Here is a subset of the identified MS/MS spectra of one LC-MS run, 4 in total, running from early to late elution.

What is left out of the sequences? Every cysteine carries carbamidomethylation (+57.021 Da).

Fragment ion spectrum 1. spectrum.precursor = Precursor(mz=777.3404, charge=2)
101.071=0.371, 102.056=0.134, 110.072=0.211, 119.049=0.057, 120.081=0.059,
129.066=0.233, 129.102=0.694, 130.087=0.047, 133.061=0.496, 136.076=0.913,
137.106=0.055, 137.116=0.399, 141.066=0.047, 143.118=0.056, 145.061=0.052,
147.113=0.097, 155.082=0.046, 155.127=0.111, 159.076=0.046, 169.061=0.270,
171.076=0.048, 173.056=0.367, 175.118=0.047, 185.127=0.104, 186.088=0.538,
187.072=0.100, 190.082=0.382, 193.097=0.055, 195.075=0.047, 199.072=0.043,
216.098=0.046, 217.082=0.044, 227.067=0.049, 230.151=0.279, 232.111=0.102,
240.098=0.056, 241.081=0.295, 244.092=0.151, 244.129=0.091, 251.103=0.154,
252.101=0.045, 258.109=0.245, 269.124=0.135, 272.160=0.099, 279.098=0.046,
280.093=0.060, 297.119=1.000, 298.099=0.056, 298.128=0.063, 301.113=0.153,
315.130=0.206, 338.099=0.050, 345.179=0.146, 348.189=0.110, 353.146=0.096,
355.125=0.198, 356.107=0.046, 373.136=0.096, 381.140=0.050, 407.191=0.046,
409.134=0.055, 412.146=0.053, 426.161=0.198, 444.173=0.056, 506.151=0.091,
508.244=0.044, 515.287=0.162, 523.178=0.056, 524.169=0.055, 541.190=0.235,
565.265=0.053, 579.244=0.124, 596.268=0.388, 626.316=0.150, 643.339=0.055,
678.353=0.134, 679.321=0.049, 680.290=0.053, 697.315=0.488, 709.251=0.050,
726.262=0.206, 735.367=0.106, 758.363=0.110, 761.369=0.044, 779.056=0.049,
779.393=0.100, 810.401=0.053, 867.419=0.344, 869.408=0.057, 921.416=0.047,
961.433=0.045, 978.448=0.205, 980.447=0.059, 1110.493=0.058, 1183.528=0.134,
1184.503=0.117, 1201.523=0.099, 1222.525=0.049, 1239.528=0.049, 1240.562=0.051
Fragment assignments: 133.061 [y1 +N] | 190.082 [y2 +G] | 353.146 [y3 +Y] | 596.268 [y5 +KD] | 697.315 [y6 +T] | 810.401 [y7 +L] | 867.419 [y8 +G] | 187.072 [b2 +EG] | 315.130 [b3 +Q] | 444.173 [b4 +E] | 1201.523 [b11] | 173.056 [y2-NH3] | 579.244 [y5-NH3] | 680.290 [y6-NH3] | 978.448 [y9-NH3] | 1222.525 [y11-NH3] | 169.061 [b2-H2O] | 297.119 [b3-H2O] | 426.161 [b4-H2O] | 541.190 [b5-H2O] | 726.262 [b7-H2O] | 1183.528 [b11-H2O] | 1184.503 [b11-NH3] | 102.056 [a1] | 159.076 [a2] | 186.088 [GQ internal] | 216.098 [DQ-CO internal] | 230.151 [TK internal] | 240.098 [QE-H2O internal] | 244.092 [DQ internal] | 244.129 [KD internal] | 251.103 [DY-CO internal] | 258.109 [QE internal] | 272.160 [GLT internal] | 279.098 [DY internal] | 301.113 [DQG internal] | 345.179 [TKD internal] | 355.125 [QED-H2O internal] | 373.136 [QED internal] | 407.191 [KDY internal] | 508.244 [TKDY internal] | 101.071 [Q immonium] | 136.076 [Y immonium]
Candidate sequences: {"EGQEDQGLTKDYGN": "99%"}

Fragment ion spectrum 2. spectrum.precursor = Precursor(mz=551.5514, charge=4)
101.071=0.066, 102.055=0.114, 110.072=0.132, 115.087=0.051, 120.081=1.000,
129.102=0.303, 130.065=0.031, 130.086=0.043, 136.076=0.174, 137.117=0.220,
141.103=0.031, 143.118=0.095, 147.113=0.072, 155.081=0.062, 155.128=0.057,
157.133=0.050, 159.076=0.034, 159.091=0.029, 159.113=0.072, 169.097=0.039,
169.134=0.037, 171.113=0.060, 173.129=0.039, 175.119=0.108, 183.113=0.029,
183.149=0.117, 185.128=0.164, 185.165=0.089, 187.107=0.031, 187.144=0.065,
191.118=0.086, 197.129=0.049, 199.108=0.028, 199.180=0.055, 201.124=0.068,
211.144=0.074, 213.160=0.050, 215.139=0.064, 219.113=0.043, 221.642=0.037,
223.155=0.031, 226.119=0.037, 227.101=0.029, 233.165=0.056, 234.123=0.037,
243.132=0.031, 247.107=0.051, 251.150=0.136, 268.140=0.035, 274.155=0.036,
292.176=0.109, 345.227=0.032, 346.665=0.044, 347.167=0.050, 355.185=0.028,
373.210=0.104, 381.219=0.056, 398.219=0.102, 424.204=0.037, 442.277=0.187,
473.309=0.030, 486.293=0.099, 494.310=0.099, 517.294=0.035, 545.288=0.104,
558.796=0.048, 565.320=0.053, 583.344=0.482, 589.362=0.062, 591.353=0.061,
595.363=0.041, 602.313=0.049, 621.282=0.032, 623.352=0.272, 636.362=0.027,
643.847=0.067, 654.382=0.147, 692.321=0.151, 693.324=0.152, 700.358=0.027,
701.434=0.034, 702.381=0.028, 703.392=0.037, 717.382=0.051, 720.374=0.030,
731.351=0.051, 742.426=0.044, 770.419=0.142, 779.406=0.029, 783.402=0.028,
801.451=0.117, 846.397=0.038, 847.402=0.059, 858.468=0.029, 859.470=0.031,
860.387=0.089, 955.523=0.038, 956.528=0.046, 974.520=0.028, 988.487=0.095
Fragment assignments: 175.119 [y1 +R] | 345.227 [y3 +AV] | 442.277 [y4 +P] | 221.642 [y4++] | 602.313 [y5 +C] | 731.351 [y6 +E] | 860.387 [y7 +E] | 988.487 [y8 +K] | 558.796 [y9++ +K] | 643.847 [y11++ +GL] | 717.382 [y12++ +F] | 268.140 [b2 +[Gln->pyro-Glu]-QR] | 381.219 [b3 +I] | 191.118 [b3++] | 494.310 [b4 +L] | 623.352 [b5 +E] | 770.419 [b6 +F] | 974.520 [b8 +FG] | 742.426 [a6] | 101.071 [Q immonium] | 102.055 [E immonium] | 120.081 [F immonium]
Candidate sequences: {"[Gln->pyro-Glu]-QRILEFFGLKKEECPAVR": "99%"}

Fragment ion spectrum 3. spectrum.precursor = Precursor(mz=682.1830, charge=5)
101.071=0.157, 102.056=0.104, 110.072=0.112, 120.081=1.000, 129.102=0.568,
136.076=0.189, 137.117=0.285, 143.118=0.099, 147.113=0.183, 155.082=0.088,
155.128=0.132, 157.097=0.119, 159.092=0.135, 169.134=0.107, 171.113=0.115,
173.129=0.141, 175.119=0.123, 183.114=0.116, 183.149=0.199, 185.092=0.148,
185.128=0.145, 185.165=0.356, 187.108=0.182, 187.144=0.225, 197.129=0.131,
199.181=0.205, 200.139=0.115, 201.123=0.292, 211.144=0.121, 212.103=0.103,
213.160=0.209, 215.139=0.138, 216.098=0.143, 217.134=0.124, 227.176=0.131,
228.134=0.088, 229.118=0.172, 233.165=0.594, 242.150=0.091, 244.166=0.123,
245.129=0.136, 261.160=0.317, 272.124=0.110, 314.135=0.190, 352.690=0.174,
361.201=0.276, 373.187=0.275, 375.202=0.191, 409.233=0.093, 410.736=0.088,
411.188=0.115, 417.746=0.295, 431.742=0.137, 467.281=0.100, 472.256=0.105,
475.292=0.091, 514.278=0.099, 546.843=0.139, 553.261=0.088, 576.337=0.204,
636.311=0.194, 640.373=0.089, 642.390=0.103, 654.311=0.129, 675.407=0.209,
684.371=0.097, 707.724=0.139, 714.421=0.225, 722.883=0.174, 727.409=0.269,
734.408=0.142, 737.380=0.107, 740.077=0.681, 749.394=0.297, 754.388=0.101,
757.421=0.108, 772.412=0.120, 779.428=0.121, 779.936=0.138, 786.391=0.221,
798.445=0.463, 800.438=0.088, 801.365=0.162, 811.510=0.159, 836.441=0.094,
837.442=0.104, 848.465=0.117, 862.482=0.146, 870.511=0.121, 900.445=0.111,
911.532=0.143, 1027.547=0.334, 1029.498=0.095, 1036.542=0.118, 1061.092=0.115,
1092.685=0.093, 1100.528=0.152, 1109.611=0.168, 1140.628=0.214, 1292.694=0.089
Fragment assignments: 147.113 [y1 +K] | 475.292 [y4 +TNL] | 576.337 [y5 +T] | 675.407 [y6 +V] | 1061.092 [y19++] | 707.724 [y19+++] | 1109.611 [y20++ +P] | 740.077 [y20+++] | 242.150 [b2 +[Acetyl]-AK] | 636.311 [b5 +HEQ] | 749.394 [b6 +I] | 375.202 [b6++] | 862.482 [b7 +L] | 431.742 [b7++] | 757.421 [b20+++] | 129.102 [y1-H2O] | 361.201 [b3-H2O] | 734.408 [b13-NH3++] | 848.465 [b15-NH3++] | 314.135 [PTD internal] | 411.188 [DPPT internal] | 101.071 [Q immonium] | 102.056 [E immonium] | 110.072 [H immonium] | 120.081 [F immonium]
Candidate sequences: {"[Acetyl]-AKHEQILVLDPPTDLKFKGPFTDVVTTNLK": "90%"}

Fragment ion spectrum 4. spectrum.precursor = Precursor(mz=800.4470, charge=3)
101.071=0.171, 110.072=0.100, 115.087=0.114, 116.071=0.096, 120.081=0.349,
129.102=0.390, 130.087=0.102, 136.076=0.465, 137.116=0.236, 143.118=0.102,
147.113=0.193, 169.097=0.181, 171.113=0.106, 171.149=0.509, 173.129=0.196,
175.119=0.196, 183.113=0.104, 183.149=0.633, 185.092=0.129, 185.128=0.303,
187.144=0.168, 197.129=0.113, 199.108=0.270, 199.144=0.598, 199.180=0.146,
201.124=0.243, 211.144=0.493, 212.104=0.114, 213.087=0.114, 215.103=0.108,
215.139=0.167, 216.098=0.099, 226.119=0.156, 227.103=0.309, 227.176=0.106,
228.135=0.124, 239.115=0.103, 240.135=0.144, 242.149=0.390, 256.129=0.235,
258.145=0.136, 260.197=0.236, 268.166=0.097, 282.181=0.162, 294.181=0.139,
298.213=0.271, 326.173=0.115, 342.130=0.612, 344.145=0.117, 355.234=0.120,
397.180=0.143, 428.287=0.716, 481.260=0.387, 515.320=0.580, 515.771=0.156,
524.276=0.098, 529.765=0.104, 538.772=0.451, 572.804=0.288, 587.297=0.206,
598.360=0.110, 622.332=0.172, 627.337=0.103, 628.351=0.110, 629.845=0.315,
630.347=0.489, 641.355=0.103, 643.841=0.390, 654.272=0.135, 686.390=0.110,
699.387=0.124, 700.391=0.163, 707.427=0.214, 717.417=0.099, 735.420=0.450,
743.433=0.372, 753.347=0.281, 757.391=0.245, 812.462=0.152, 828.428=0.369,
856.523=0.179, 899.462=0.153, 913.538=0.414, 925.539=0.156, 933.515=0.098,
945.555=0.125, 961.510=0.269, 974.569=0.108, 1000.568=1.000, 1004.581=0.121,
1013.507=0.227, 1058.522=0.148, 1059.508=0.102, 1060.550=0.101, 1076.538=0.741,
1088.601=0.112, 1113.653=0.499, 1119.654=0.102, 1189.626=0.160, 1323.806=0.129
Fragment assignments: 147.113 [y1 +K] | 260.197 [y2 +L] | 428.287 [y4 +PA] | 515.320 [y5 +S] | 630.347 [y6 +D] | 743.433 [y7 +L] | 856.523 [y8 +L] | 913.538 [y9 +G] | 1000.568 [y10 +S] | 1113.653 [y11 +L] | 397.180 [b3 +[Gln->pyro-Glu]-QER] | 622.332 [b5 +PK] | 735.420 [b6 +L] | 961.510 [b8 +PE] | 481.260 [b8++] | 1076.538 [b9 +D] | 538.772 [b9++] | 587.297 [b10++ +P] | 643.841 [b11++ +L] | 700.391 [b12++ +L] | 129.102 [y1-H2O] | 130.087 [y1-NH3] | 1058.522 [b9-H2O] | 1059.508 [b9-NH3] | 529.765 [b9-H2O++] | 213.087 [a2] | 933.515 [a8] | 240.135 [LSG-H2O internal] | 256.129 [SPA internal] | 258.145 [LSG internal] | 282.181 [PAL internal] | 326.173 [DPL internal] | 342.130 [PED internal] | 101.071 [Q immonium]
Candidate sequences: {"[Gln->pyro-Glu]-QERPKLPEDPLLSGLLDSPALK": "99%"}

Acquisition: The sample is from Homo sapiens. Sample conditions: material: breast tumour tissue (FFPE) spiked with super-SILAC mix. Fragmentation used: HCD.